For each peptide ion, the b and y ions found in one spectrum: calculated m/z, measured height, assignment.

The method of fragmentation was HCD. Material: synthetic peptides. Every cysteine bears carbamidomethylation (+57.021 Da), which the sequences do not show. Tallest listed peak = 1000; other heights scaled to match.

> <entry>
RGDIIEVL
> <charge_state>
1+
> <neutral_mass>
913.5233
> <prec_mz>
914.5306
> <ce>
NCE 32
peak_mz	RA	label
214.130	110	b2
329.157	1000	b3
442.241	180	b4
555.325	100	b5
684.367	750	b6
783.436	260	b7
//

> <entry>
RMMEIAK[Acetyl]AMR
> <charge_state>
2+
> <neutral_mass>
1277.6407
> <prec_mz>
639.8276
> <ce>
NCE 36
peak_mz	RA	label
175.119	1000	y1
288.149	40	b2
377.197	60	y3
451.733	150	b7++
547.302	70	y4
548.232	340	b4
618.339	280	y5
661.316	210	b5
731.423	430	y6
732.353	500	b6
860.466	250	y7
902.459	440	b7
973.496	450	b8
991.506	790	y8
1104.536	290	b9
1122.547	770	y9
//

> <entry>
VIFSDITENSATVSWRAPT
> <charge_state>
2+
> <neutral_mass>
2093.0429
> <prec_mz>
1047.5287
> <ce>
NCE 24
peak_mz	RA	label
213.160	150	b2
217.118	250	y2
288.155	100	y3
360.228	70	b3
444.257	330	y4
447.260	30	b4
562.287	210	b5
595.302	20	y11++
630.336	240	y5
675.371	150	b6
717.368	1000	y6
766.889	10	y14++
776.419	60	b7
816.436	170	y7
903.955	30	b16++
905.461	60	b8
917.484	240	y8
939.473	100	b17++
941.453	100	y17++
988.000	20	b18++
988.521	160	y9
1019.504	70	b9
1075.553	160	y10
1106.536	80	b10
1177.573	60	b11
1189.596	220	y11
1278.621	50	b12
1318.639	170	y12
1377.690	60	b13
1419.686	350	y13
1532.770	70	y14
1647.797	50	y15
1734.829	50	y16
1806.902	50	b16
1877.939	70	b17
1881.898	30	y17
//

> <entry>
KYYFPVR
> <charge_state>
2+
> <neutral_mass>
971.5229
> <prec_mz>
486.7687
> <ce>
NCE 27
peak_mz	RA	label
175.119	80	y1
292.166	110	b2
371.240	170	y3
455.229	40	b3
518.309	260	y4
602.297	30	b4
681.372	1000	y5
798.419	20	b6
844.435	950	y6
//

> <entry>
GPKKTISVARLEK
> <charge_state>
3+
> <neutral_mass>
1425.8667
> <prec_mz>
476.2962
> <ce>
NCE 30
peak_mz	RA	label
147.113	444	y1
155.081	667	b2
283.176	333	b3
313.205	222	b6++
401.743	444	y7++
406.255	111	b8++
411.271	111	b4
458.285	111	y8++
508.809	444	y9++
512.319	222	b5
519.825	111	b10++
572.856	778	y10++
616.378	889	y5
625.403	222	b6
636.904	667	y11++
640.888	1000	b12++
715.446	444	y6
802.478	1000	y7
1016.610	222	y9
//

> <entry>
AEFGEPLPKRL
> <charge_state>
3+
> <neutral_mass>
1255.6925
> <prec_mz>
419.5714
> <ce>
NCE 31
peak_mz	RA	label
201.087	260	b2
257.179	80	y4++
288.203	30	y2
313.721	30	y5++
362.247	520	y6++
416.298	30	y3
426.769	10	y7++
455.279	170	y8++
513.351	1000	y4
528.814	150	y9++
626.435	130	y5
723.488	910	y6
852.530	40	y7
909.552	130	y8
//

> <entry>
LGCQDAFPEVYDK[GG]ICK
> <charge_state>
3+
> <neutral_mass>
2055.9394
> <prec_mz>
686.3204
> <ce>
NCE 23
peak_mz	RA	label
147.113	60	y1
171.113	40	b2
307.143	100	y2
331.143	110	b3
331.686	30	y4++
389.200	10	y5++
420.228	50	y3
459.202	40	b4
470.731	160	y6++
520.266	110	y7++
574.229	60	b5
633.313	1000	y9++
645.266	160	b6
662.365	70	y4
706.848	170	y10++
742.366	80	y11++
777.392	180	y5
792.334	350	b7
799.880	120	y12++
819.367	10	b13++
863.909	140	y13++
940.456	310	y6
943.924	70	y14++
955.924	10	b15++
972.435	170	y15++
1018.430	140	b9
1039.524	100	y7
1117.498	50	b10
1168.567	50	y8
1265.620	130	y9
//

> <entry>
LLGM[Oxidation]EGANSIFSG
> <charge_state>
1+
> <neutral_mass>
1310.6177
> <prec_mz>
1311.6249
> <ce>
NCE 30
peak_mz	RA	label
284.197	610	b3
431.232	450	b4
560.275	460	b5
617.296	230	b6
688.333	610	b7
802.376	730	b8
889.408	1000	b9
1002.492	340	b10
//

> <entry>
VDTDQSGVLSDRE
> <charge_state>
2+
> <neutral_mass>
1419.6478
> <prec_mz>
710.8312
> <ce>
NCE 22
peak_mz	RA	label
148.060	100	y1
215.103	390	b2
304.162	170	y2
316.150	150	b3
419.188	210	y3
431.177	220	b4
506.221	990	y4
559.236	190	b5
603.784	450	y11++
619.305	1000	y5
637.305	250	b12++
646.268	150	b6
661.297	90	y12++
703.289	160	b7
718.373	170	y6
775.394	690	y7
802.358	230	b8
862.427	790	y8
915.442	210	b9
990.485	200	y9
1105.512	210	y10
1206.560	130	y11
1321.587	100	y12
//

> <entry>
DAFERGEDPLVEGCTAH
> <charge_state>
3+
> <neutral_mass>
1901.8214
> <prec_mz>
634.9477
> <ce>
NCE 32
peak_mz	RA	label
156.077	840	y1
187.071	100	b2
227.114	210	y2
244.600	30	y4++
310.145	30	b5++
328.162	110	y3
334.140	20	b3
387.166	60	y7++
460.691	90	b8++
488.192	70	y4
492.234	90	y9++
509.217	240	b9++
545.214	580	y5
565.759	50	b10++
615.293	20	b11++
619.283	60	b5
674.256	740	y6
773.325	540	y7
785.352	20	y14++
805.348	190	b7
858.886	50	y15++
886.409	50	y8
920.374	1000	b8
983.461	50	y9
1017.427	190	b9
1130.511	400	b10
1229.580	30	b11
//

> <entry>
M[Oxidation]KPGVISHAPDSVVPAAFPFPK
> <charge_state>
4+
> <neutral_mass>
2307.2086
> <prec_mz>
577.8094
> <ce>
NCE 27
peak_mz	RA	label
147.113	60	y1
244.166	120	y2
276.138	90	b2
391.234	20	y3
412.873	20	b12+++
437.745	1000	y8++
469.250	30	b9++
487.279	40	y9++
488.287	170	y4
575.290	100	b11++
618.806	300	b12++
635.355	90	y5
668.340	860	b13++
678.367	20	y20+++
686.369	50	y13++
706.392	170	y6
717.874	400	b14++
766.401	20	b15++
777.429	130	y7
790.417	30	y15++
874.482	860	y8
937.492	50	b9
973.551	20	y9
//

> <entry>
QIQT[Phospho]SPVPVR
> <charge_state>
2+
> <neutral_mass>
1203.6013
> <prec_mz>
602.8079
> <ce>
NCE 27
peak_mz	RA	label
175.119	190	y1
242.150	210	b2
370.208	100	b3
371.240	1000	y3
482.237	120	y8++
567.361	810	y5
654.393	310	y6
835.407	130	y7
963.466	120	y8
//